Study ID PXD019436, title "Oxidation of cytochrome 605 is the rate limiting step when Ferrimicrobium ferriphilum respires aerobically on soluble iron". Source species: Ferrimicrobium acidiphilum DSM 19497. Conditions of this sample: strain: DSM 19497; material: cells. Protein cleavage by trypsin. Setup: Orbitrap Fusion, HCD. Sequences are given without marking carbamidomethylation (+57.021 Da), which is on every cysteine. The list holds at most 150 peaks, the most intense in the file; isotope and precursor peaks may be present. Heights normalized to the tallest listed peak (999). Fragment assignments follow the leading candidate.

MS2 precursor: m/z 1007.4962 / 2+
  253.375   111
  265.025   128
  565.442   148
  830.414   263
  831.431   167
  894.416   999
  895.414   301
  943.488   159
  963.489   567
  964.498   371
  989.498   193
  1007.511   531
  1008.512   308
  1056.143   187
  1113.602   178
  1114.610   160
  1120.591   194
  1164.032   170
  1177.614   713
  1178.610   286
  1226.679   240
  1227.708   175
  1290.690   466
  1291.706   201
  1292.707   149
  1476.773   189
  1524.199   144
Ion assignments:
ion	m/z
y11	1177.61
y12 +L	1290.69
y14 +SV	1476.77
b9	894.42
b11 +LL	1120.59
b9-CH4SO	830.41
b10-H2O	989.50
b9 13C	895.41
y11 13C	1178.61
Top hit: TMTGM(ox)SVLGLLPTGGYM(ox)PR (confidence 50%); or TM(ox)TGMSVLGLLPTGGYM(ox)PR (confidence 35%)
Precursor neutral mass: 2012.978 Da